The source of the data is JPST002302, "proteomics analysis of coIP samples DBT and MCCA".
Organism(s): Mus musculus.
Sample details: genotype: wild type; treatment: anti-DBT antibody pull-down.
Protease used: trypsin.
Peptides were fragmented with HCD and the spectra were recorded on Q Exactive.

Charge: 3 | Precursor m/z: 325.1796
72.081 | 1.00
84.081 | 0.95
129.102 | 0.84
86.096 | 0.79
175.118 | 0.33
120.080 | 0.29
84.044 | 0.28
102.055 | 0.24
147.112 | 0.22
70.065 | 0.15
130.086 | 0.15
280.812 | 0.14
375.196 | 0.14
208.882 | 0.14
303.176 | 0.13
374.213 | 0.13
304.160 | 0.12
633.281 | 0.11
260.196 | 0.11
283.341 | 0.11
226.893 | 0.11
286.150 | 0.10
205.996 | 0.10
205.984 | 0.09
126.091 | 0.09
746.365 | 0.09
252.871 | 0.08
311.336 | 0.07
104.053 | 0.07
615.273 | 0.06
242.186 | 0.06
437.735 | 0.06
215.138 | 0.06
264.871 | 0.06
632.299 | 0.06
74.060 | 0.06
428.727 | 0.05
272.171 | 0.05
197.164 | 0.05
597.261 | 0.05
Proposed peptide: KLVEAEER (about even); alternatively KVEIEAER (less likely)
More than one sequence is compatible with the scan.
Neutral mass: 972.517 Da
Interpreted peaks for the first candidate: {"imm V": 72.081, "imm E-H2O": 84.044, "imm K-NH3": 84.081, "imm L/I": 86.096, "imm E": 102.055, "y1": 175.118, "b2": 242.186, "y2-H2O": 286.150, "y2": 304.160, "y5-H2O": 615.273, "y5": 633.281}